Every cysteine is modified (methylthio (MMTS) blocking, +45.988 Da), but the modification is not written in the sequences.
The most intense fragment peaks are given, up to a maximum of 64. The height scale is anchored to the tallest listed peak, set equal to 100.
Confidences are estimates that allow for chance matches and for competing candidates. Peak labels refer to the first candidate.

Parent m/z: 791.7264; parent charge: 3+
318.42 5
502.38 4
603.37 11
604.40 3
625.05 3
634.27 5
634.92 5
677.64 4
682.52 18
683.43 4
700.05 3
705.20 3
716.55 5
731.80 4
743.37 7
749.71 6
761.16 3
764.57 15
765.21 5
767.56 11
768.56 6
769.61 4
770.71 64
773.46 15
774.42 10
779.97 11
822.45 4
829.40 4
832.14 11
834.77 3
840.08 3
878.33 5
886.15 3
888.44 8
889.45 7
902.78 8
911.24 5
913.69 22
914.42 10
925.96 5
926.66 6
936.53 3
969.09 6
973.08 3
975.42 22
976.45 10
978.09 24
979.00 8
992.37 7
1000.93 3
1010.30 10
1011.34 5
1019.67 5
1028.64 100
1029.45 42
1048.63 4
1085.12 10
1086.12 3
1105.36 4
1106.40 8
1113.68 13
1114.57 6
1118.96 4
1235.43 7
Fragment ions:
502.38 y4
603.37 y5
716.55 y6
773.46 y7
888.44 y8
975.42 y9
1106.40 y10
1235.43 y11
682.52 y12++
731.80 y13++
767.56 y14++
832.14 y15++
913.69 y16++
978.09 y17++
1028.64 y18++
1085.12 y19++
1113.68 y20++
911.24 b8
1010.30 b9
634.27 b11++
743.37 b13++
829.40 b15++
936.53 b17++
1000.93 b18++
604.40 y5 M+1
774.42 y7 M+1
976.45 y9 M+1
1011.34 b9 M+1
Peptide candidates: {"M(+15.99)GLTEYEAVKEMSDGITELIK": "confident"}
Modified residues: oxidation on M1
Precursor mass error: +3.5 ppm
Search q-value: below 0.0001
Order not fixed by the main ion series: L19-K21

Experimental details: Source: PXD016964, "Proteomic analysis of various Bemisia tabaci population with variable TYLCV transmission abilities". Species: Bemisia tabaci. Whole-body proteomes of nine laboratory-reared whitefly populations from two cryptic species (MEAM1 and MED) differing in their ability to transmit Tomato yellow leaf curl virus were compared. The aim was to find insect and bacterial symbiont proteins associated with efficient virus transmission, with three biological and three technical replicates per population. Experimental condition: material: whole adult insects; medium: cotton seedlings. The protease used was trypsin. The instrument was LTQ Orbitrap Velos. MS2 resolution: low (0.5 m/z tolerance).